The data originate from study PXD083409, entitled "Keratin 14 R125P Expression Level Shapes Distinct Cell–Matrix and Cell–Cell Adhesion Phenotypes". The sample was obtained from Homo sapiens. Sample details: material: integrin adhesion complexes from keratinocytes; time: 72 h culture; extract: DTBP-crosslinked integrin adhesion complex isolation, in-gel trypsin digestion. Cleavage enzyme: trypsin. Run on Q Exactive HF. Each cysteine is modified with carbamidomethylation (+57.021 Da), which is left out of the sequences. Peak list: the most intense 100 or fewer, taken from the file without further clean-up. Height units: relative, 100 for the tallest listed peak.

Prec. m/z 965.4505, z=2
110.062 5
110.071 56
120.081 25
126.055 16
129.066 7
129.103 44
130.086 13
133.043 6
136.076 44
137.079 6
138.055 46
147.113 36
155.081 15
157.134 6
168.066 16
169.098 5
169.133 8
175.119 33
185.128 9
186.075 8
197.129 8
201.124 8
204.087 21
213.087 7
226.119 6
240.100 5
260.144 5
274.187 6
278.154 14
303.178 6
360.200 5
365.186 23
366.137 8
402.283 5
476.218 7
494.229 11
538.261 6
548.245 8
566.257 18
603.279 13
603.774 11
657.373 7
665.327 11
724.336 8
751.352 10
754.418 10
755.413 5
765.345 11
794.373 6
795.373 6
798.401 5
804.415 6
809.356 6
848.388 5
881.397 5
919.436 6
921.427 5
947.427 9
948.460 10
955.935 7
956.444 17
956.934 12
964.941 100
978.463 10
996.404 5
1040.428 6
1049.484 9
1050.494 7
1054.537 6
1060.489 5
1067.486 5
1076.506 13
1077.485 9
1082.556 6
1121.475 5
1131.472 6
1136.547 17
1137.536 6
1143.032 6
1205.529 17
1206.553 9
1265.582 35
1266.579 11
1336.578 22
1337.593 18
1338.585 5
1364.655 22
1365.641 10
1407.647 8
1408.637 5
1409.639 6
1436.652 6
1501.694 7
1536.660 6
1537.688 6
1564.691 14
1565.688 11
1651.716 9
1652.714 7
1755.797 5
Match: LAES(+27.99)HVESASNMEQLTR 85%
Elemental formula: C78H128N24O31S; Monoisotopic mass: 1928.8898 Da; Mass error: -1.7 ppm; Matched intensity: 25%; Protein: Laminin subunit gamma-2 (LAMC2, Q13753); Position in protein: 764-780; Species: Homo sapiens
What each peak is: 110.071 [immonium H] | 157.134 [a2] | 175.119 [y1] | 185.128 [b2] | 538.261 [a5] | 548.245 [b5-H2O] | 566.257 [b5] | 665.327 [b6] | 751.352 [y13²⁺] | 794.373 [b7] | 795.373 [b7+i] | 881.397 [b8] | 956.444 [p-H2O²⁺] | 978.463 [y8] | 1049.484 [y9] | 1050.494 [y9+i] | 1136.547 [y10] | 1265.582 [y11] | 1266.579 [y11+i] | 1364.655 [y12] | 1501.694 [y13] | 1755.797 [b16]